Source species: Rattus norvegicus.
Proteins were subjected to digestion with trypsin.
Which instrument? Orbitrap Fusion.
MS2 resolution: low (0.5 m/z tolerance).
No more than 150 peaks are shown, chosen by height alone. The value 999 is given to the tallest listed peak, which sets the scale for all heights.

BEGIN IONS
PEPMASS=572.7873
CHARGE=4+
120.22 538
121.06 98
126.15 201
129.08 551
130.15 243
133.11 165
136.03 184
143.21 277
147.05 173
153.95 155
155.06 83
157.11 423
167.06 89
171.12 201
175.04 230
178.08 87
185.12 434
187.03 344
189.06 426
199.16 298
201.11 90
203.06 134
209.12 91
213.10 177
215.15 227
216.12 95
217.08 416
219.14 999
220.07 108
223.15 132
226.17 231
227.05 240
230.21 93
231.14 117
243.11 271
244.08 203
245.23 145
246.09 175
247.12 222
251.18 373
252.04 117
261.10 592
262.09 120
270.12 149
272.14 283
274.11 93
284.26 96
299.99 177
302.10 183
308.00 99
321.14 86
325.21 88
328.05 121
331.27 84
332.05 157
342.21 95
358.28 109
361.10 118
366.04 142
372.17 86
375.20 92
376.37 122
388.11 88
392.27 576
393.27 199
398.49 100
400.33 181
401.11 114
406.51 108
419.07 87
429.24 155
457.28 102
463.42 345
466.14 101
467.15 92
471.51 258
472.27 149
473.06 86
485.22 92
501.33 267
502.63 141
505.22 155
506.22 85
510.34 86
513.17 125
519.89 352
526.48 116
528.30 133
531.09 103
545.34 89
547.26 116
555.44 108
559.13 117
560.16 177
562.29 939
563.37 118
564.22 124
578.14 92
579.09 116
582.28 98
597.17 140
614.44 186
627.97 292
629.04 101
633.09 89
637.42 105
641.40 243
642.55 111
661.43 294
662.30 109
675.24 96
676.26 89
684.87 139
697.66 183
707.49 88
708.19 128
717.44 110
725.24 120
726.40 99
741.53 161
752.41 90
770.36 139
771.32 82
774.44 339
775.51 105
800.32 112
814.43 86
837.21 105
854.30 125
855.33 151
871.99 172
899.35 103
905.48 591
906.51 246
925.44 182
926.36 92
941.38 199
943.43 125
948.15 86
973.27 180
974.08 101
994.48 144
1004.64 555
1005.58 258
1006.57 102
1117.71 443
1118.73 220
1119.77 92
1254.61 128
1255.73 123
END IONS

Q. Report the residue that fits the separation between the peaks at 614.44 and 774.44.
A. Subtraction gives 160.00, which matches the residue mass of cysteine (C) with carbamidomethylation (160.03).

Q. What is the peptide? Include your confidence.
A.
* FVPSDEMDLHLVMC[+57.0215]LTKPR: confident

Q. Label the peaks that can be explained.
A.
mz,ion
219.14,a2
905.48,y7
1004.64,y8
120.22,immonium F
1117.71,y9
157.11,y1-H2O
251.18,y4^2+
774.44,y6
627.97,y10^2+
272.14,y2
501.33,y4
1005.58,y8 iso1
906.51,y7 iso1
175.04,y1
247.12,b2
1118.73,y9 iso1
614.44,y5
400.33,y3
871.99,y14^2+
528.30,b5-H2O
1254.61,y10
1255.73,y10 iso1
775.51,y6 iso1
675.24,b6

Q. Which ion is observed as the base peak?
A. The annotation at m/z 219.14 is a2, which stands for the first 2 residues (FV), charge 1+, minus CO.

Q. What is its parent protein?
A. RING-type E3 ubiquitin transferase (Znrf2, A0ABK0LSC4), residues 170 to 188.